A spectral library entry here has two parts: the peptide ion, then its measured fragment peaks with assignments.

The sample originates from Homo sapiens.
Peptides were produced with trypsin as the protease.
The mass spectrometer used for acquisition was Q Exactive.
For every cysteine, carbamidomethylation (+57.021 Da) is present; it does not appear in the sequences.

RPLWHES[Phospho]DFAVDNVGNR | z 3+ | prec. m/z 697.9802
120.081; 16 = imm F
129.102; 7
136.061; 17
147.113; 4
152.057; 41
155.118; 4
157.108; 5 = y1-H2O
163.310; 3
175.119; 7 = y1
203.120; 4
206.791; 3
229.352; 6
254.159; 6 = b2
276.169; 5
280.647; 4
312.050; 4
331.697; 26
345.694; 9 = b5++
346.183; 16 = y3
410.215; 14 = b6++
444.735; 7
445.252; 2 = y4
491.191; 6
493.726; 5
497.243; 5
502.241; 100 = b8-H3PO4++
525.330; 8 = a4
526.723; 5
551.226; 31 = b8++
553.323; 8 = b4
559.296; 30 = y5
561.777; 43
567.320; 7
575.778; 10 = b9-H3PO4++
576.274; 20
597.289; 5
610.774; 55
611.287; 18 = b10-H3PO4++
665.320; 6 = p-H3PO4+++
665.664; 4
665.998; 5
668.360; 27
674.321; 56 = y6
690.385; 19 = b5
773.388; 62 = y7
799.404; 29
844.426; 32 = y8
898.465; 34
942.360; 6
991.495; 12 = y9
999.372; 22
1070.452; 9
1097.347; 19
1175.545; 7 = y11-H3PO4
1608.296; 5
Estimated confidence: 90%

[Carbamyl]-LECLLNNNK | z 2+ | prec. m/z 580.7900
129.102; 100 = a1
133.043; 23 = imm C(cam)
157.097; 56 = b1
173.128; 9
195.482; 10
199.693; 9
215.139; 18
246.125; 9 = internal CL-CO
261.155; 17 = y2
265.255; 8
274.121; 10 = internal CL
286.139; 10 = b2
303.163; 11
312.155; 11
354.565; 9
355.085; 16
355.160; 45
403.167; 13
438.165; 12
446.167; 10 = b3
489.239; 52 = y4
583.738; 11
602.326; 69 = y5
715.412; 16 = y6
875.437; 26 = y7
1012.790; 12
Estimated confidence: 90%